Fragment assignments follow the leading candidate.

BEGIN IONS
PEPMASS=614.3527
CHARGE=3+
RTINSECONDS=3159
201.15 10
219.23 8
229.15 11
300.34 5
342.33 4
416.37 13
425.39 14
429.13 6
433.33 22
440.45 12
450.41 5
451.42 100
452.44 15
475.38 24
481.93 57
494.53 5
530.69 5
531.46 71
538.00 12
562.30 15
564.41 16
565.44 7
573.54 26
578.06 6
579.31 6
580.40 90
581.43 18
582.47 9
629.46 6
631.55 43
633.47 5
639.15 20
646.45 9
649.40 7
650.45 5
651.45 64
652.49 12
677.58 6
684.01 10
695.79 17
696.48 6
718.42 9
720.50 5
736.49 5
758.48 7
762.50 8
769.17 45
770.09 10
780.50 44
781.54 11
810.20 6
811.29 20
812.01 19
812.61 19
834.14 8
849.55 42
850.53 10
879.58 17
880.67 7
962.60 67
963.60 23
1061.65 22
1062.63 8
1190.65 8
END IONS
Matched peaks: y1 451.42, y2 580.40, b7(2+) 531.46, b6 962.60, y3 651.45, b6(2+) 481.93, y4 780.50, b9(2+) 631.55, b5 849.55, b6+i 963.60, b1 433.33, b7 1061.65, y2+i 581.43, y5 879.58, y1+i 452.44, b5(2+) 425.39, b5-H2O(2+) 416.37, y3+i 652.49, y5(2+) 440.45, y4+i 781.54, b5+i 850.53, b4-H2O 718.42, y4-H2O 762.50, b7+i 1062.63, b8 1190.65, b3 649.40, y5+i 880.67, b4 736.49, y3-H2O 633.47
Peptide candidates:
* (itraq8)-QSESLIVEAEK(itraq8) | firm
PTMs: an iTRAQ 8-plex tag on the N-terminus and an iTRAQ 8-plex tag on K11; Formula: C66[13C]14H137N19[15N]2O27; Calculated monoisotopic mass: 1840.0403 Da; Mass error: -2.2 ppm; Explained intensity: 68%; Source protein: Glucosaminyl-phosphatidylinositol-acyltransferase PIGW (Pigw, Q7TSN4); Observed mass: 1840.036 Da

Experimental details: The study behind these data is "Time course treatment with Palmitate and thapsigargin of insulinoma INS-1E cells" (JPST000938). This one is from Rattus rattus. Conditions of this sample: material: INS-1E insulinoma cells; strain: INS-1E. The proteins underwent trypsin digestion. MS2 spectra: CID, acquired on LTQ Orbitrap Velos. Fragment masses are of low resolution, good to about 0.5 m/z.